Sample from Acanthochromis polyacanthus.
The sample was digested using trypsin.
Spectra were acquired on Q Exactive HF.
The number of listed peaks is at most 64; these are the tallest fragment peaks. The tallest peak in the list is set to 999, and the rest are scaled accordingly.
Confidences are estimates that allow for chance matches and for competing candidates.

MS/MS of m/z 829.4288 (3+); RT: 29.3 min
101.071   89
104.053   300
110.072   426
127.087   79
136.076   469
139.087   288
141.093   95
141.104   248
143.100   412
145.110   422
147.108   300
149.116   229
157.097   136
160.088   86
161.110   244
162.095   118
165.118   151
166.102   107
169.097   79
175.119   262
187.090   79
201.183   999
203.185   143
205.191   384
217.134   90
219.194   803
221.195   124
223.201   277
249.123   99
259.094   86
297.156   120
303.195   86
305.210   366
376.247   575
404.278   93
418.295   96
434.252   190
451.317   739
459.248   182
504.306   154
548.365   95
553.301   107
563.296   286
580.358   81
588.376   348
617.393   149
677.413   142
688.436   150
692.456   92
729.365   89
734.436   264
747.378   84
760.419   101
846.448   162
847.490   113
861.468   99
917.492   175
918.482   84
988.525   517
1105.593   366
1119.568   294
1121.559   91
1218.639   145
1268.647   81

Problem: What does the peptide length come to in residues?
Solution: 17 residues long.

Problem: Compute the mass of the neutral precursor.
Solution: 2485.265 Da, from (m/z − 1.00728) × 3.

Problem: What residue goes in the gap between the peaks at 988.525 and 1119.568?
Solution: The separation is 131.043, consistent with methionine (M) at residue mass 131.040.

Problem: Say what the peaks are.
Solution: y1 +K(itraq8) 451.317 | y2 +H 588.376 | y4 +GD 760.419 | y5 +T 861.468 | y7 +PF 1105.593 | y7^2 553.301 | y8 +Y 1268.647 | b1 +(itraq8)-E 434.252 | b2 +E 563.296 | b4 +PS 747.378 | b5 +V 846.448 | b6 +A 917.492 | b7 +A 988.525 | b8 +M 1119.568 | b9 +V 1218.639 | b4-18 729.365 | imm. M 104.053 | imm. H 110.072 | imm. Y 136.076 | intact tag 305.210

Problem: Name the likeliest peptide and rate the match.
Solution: (itraq8)-EEPSVAAMVYPFTGDHK(itraq8)
Posterior probability: 99%